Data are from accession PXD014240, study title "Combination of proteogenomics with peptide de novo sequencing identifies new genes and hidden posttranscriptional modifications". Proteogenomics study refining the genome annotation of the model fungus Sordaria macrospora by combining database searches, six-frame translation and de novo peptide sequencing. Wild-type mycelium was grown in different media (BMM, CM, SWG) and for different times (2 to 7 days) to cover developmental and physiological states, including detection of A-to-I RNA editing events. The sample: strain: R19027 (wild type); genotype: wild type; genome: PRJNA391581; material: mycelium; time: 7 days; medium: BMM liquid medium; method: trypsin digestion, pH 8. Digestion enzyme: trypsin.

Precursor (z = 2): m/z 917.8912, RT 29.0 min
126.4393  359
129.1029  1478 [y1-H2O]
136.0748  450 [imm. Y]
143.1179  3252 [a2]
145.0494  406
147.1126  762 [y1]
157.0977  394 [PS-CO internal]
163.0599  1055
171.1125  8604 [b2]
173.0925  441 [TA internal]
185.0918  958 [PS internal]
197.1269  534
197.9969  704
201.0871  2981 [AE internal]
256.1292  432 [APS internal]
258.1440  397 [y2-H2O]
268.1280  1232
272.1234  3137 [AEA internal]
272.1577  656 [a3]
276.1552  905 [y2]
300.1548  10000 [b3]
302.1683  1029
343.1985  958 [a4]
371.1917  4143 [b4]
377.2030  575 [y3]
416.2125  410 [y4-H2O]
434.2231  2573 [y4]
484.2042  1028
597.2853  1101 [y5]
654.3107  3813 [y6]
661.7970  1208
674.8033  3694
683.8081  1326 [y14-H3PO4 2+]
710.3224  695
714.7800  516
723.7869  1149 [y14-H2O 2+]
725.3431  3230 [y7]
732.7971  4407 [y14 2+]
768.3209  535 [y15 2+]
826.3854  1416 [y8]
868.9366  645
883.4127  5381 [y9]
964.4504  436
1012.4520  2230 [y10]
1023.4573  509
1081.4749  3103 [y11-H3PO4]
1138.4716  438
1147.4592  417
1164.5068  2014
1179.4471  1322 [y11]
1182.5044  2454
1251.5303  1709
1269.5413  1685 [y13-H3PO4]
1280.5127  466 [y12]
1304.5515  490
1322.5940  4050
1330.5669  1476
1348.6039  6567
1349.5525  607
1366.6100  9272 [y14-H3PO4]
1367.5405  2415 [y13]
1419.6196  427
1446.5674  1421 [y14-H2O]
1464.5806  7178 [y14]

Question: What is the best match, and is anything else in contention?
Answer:
  VAEAPSTS[Phospho]EGTAGYGTEK (secure)

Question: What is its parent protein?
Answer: Uncharacterized protein (SMACR_06292, A0A8S8ZWH9), residues 282 to 299.

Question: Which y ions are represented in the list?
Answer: y1, y2, y3, y4, y5, y6, y7, y8, y9, y10, y11, y12, y13, y14 and y15.